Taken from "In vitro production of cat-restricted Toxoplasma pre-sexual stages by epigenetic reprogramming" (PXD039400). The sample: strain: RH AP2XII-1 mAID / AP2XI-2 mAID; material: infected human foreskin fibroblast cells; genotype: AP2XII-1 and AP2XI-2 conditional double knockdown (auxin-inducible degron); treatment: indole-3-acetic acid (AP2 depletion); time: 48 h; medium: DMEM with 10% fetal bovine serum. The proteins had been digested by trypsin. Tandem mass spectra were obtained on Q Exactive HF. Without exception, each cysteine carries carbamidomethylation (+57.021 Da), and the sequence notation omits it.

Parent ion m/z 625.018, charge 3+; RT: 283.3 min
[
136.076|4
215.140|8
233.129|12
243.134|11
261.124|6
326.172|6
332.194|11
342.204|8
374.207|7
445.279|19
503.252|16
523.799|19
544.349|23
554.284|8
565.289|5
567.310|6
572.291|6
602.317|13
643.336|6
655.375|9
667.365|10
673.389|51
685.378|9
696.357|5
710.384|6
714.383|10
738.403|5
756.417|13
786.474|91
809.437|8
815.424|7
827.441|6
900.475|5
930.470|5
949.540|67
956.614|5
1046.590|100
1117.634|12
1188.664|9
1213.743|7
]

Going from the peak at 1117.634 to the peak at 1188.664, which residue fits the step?
Difference 71.030, in line with alanine (A) (residue mass 71.037).

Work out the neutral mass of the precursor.
1872.032 Da, calculated as (m/z − 1.00728) × 3.

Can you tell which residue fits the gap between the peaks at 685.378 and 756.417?
The observed gap, 71.039, agrees with the residue mass of alanine (A), 71.037.

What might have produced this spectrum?
* LEVETLAAPYLEVLNAK (confidence 99%)

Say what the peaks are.
Y immonium = 136.076 | a2 = 215.140 | PY-CO internal = 233.129 | b2 = 243.134 | PY internal = 261.124 | y3 = 332.194 | b3 = 342.204 | PYL internal = 374.207 | y4 = 445.279 | PYLE internal = 503.252 | y9^2+ = 523.799 | y5 = 544.349 | b5-H2O = 554.284 | b5 = 572.291 | PYLEV internal = 602.317 | y6-H2O = 655.375 | b6-H2O = 667.365 | y6 = 673.389 | b6 = 685.378 | b7-H2O = 738.403 | b7 = 756.417 | y7 = 786.474 | b8-H2O = 809.437 | y8 = 949.540 | y9 = 1046.590 | y10 = 1117.634 | y11 = 1188.664

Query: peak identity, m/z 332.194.
m/z: 332.194 | Ion: y3 | Description: the last 3 residues (NAK), charge 1+